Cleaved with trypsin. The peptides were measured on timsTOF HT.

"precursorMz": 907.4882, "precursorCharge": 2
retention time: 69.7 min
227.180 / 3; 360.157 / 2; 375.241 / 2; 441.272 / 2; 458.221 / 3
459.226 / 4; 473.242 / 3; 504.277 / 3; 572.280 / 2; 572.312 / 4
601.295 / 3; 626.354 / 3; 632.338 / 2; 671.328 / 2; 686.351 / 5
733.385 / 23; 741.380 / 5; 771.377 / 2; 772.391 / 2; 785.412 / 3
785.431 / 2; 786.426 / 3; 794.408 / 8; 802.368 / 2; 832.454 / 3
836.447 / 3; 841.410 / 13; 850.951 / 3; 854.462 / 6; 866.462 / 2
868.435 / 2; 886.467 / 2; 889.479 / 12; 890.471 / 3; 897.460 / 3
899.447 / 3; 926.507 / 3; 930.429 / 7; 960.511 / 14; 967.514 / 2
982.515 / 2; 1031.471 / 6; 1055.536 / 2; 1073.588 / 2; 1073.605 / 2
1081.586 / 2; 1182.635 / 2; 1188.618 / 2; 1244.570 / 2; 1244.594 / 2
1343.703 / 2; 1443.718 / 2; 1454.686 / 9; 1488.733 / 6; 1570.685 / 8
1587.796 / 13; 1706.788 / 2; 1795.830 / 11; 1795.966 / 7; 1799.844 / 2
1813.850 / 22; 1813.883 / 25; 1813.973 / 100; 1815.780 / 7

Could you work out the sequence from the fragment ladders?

The 2+ precursor ion, m/z 907.4882, has neutral mass 1812.962 Da.

With water plus a proton (19.018) as the starting point, the y ladder from the C-terminus reads:
y? 375.241: +356.223 = a stretch that the mass alone does not identify
y? 504.277: +129.036 = E
y? 632.338: +128.061 = Q
y? 733.385: +101.047 = T
y? 832.454: +99.069 = V
y? 889.479: +57.025 = G
y? 960.511: +71.032 = A
y? 1073.588: +113.077 = L/I
y? 1188.618: +115.030 = D
y? 1488.733: +300.115 = a gap (could be H + Y, or N + W, in either order)
y? 1587.796: +99.063 = V
MH+ - last y ion: 226.17 = perhaps L/I + L/I

Starting from a proton (1.007), the b series reads from the N-terminus:
b2 227.180: +226.173 = perhaps L/I + L/I
b4 441.272: +214.092 = a gap (could be D + V, in either order)
b6 626.354: +185.082 = a gap (could be A + N, or G + Q, in either order)
b7 741.380: +115.026 = D
b8 854.462: +113.082 = L/I
b? 982.515: +128.053 = a gap (could be Q, or A + G, in either order)
b? 1081.586: +99.071 = V
b? 1182.635: +101.049 = T

Across the two ladders, b 441.272 to the complement of y 1488.733: 115.03 = D

What the steps support is <226.173>VD<185.082>DLAGVTQE<356.223>; they leave the rest open. L = Leu or Ile.

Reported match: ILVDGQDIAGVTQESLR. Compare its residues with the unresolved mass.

Gap 226.173 -> IL (226.168)
Gap 185.082 -> GQ (185.080)
Gap 356.223 -> SLR (356.217)
Calculated mass 1812.958 Da; observed 1812.962 Da.

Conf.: 99%
Fragment assignments: b2 at 227.180 | y3 at 375.241 | b4 at 441.272 | y4 at 504.277 | b6 at 626.354 | y5 at 632.338 | y6 at 733.385 | b7 at 741.380 | y15-H2O^2 at 785.412 | y15^2 at 794.408 | y7 at 832.454 | b8-H2O at 836.447 | y16^2 at 850.951 | b8 at 854.462 | y8 at 889.479 | y9 at 960.511 | b10 at 982.515 | y10 at 1073.588 | b11 at 1081.586 | b12 at 1182.635 | y11 at 1188.618 | y14 at 1488.733 | y15 at 1587.796 | parent at 1813.973
Another precursor seems to contribute: IDMLVNVTGANSPEEAR (2+, m/z 908.45): b3 at 360.157 | b4 at 473.242 | b5 at 572.312 | y5 at 601.295 | b6 at 686.351 | y7 at 802.368 | b8 at 886.467 | y9 at 930.429 | y10 at 1031.471 | y12 at 1244.594